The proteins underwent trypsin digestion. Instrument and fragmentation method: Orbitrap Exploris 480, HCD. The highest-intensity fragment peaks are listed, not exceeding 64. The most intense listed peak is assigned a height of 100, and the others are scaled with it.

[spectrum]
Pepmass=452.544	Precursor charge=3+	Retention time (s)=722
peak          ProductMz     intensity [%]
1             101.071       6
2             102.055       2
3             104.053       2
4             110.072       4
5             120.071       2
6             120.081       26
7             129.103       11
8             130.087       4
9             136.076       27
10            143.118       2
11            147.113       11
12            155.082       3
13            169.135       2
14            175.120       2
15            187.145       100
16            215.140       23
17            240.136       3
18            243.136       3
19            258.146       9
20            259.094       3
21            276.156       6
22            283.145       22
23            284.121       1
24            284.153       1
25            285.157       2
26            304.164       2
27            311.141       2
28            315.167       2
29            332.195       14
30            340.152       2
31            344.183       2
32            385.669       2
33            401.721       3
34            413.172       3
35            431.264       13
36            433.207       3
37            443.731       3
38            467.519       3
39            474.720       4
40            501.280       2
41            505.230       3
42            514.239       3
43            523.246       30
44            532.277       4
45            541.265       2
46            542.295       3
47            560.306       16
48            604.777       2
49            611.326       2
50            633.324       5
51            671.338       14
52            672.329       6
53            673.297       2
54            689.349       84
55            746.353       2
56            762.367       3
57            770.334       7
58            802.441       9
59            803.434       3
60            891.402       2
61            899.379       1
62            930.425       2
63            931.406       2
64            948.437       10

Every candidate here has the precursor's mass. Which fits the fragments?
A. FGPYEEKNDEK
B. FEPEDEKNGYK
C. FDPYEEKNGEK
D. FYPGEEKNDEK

The peptide is FYPGEEKNDEK (D). The b and y ion matches total 7 for A, 2 for B, 3 for C and 11 for D.

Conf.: 99%
Interpreted peaks:
102.06,imm(E)
120.08,imm(F)
129.10,y(1)-H2O
130.09,y(1)-NH3
136.08,imm(Y)
147.11,y(1)
258.15,y(2)-H2O
276.16,y(2)
283.15,a(2)
311.14,b(2)
413.17,PGEE internal
474.72,y(8)^2
505.23,y(4)
514.24,y(9)-H2O^2
523.25,y(9)^2
541.27,PGEEK internal
604.78,y(10)^2
633.32,y(5)
762.37,y(6)
891.40,y(7)
930.43,y(8)-H2O
931.41,y(8)-NH3
948.44,y(8)
Probable second peptide in the scan: TLEEVGQK (2+, m/z 452.24): b(2) 215.14, y(3) 332.20, b(3) 344.18, y(4) 431.26, y(5) 560.31, y(6) 689.35